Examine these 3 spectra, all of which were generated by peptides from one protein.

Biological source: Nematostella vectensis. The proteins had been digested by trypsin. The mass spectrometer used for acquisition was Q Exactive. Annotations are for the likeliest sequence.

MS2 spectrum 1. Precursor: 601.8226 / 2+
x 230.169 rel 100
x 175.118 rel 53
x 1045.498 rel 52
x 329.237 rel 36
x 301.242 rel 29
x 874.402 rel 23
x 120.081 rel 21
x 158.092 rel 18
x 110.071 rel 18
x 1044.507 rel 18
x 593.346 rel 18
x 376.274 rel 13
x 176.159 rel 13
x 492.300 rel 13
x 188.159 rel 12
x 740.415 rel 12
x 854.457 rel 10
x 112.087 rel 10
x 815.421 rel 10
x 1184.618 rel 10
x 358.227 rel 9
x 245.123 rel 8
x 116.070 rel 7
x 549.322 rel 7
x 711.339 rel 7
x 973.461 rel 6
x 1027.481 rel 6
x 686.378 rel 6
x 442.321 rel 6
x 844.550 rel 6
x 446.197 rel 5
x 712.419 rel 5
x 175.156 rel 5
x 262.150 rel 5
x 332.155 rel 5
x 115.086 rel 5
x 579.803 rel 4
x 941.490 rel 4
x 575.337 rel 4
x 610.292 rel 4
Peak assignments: 175.12 y1 +R | 262.15 y2 +S | 610.29 y5 +FNS | 711.34 y6 +T | 874.40 y7 +Y | 329.24 b1 +(tmt)-V | 492.30 b2 +Y | 593.35 b3 +T | 740.42 b4 +F | 854.46 b5 +N | 941.49 b6 +S | 158.09 y1-NH3 | 245.12 y2-NH3 | 332.16 y3-NH3 | 446.20 y4-NH3 | 575.34 b3-H2O | 301.24 a1 | 712.42 a4 | 112.09 imm R-NH3 | 120.08 imm F | 230.17 whole tag
Best candidate: (tmt)-VYTFNSSR
Estimated probability: 0.99

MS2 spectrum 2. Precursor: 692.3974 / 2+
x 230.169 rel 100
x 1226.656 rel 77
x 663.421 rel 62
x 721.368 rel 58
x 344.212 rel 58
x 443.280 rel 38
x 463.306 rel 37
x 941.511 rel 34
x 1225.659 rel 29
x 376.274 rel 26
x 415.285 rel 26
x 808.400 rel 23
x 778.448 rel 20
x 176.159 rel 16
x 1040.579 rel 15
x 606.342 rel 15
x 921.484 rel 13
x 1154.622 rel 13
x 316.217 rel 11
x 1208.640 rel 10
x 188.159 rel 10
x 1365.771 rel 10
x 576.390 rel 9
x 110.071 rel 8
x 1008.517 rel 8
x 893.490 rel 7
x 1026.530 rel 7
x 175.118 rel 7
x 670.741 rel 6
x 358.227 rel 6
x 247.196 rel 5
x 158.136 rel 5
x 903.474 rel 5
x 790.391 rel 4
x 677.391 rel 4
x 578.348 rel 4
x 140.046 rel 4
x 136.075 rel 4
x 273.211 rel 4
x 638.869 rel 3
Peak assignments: 376.27 y1 +K(tmt) | 463.31 y2 +S | 576.39 y3 +I | 663.42 y4 +S | 778.45 y5 +D | 941.51 y6 +Y | 1040.58 y7 +V | 344.21 b1 +(tmt)-N | 443.28 b2 +V | 606.34 b3 +Y | 721.37 b4 +D | 808.40 b5 +S | 921.48 b6 +I | 1008.52 b7 +S | 790.39 b5-H2O | 903.47 b6-H2O | 316.22 a1 | 415.29 a2 | 578.35 a3 | 893.49 a6 | 136.08 imm Y | 230.17 whole tag
Best candidate: (tmt)-NVYDSISK(tmt)
Estimated probability: 0.99

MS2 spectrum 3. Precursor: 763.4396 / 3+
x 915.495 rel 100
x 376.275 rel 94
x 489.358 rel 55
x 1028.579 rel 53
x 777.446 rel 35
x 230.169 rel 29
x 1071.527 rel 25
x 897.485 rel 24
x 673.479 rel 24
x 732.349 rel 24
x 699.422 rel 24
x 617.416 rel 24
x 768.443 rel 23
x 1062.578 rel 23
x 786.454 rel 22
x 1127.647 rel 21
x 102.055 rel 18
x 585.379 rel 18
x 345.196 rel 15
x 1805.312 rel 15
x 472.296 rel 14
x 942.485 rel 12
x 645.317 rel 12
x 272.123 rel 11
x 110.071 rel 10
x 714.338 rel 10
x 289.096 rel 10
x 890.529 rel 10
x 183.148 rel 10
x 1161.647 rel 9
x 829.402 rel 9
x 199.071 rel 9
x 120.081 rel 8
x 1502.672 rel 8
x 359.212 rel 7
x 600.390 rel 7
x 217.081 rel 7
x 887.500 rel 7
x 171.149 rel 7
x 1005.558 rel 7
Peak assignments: 376.28 y1 +K(tmt) | 489.36 y2 +I | 617.42 y3 +Q | 777.45 y4 +C(cam) | 890.53 y5 +L | 1005.56 y6 +D | 1062.58 y7 +G | 1161.65 y8 +V | 359.21 b1 +(tmt)-E | 472.30 b2 +I | 585.38 b3 +L | 699.42 b4 +N | 786.45 b5 +S | 915.50 b6 +E | 1028.58 b7 +I | 1127.65 b8 +V | 600.39 y3-NH3 | 768.44 b5-H2O | 897.49 b6-H2O | 887.50 a6 | 199.07 internal SE-H2O | 217.08 internal SE | 272.12 internal VGD | 289.10 internal C(cam)Q | 102.06 imm E | 230.17 whole tag
Best candidate: (tmt)-EILNSEIVVGDLC(cam)QIK(tmt)
Estimated probability: 0.99

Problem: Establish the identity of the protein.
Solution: Cation-transporting P-type ATPase N-terminal domain-containing protein (NEMVEDRAFT_v1g166011, A7S3I0).

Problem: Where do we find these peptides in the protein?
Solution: EILNSEIVVGDLCQIK (192-207), VYTFNSSR (544-551), NVYDSISK (821-828).

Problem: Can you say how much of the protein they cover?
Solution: 32 of 1124 residues, which is 3%.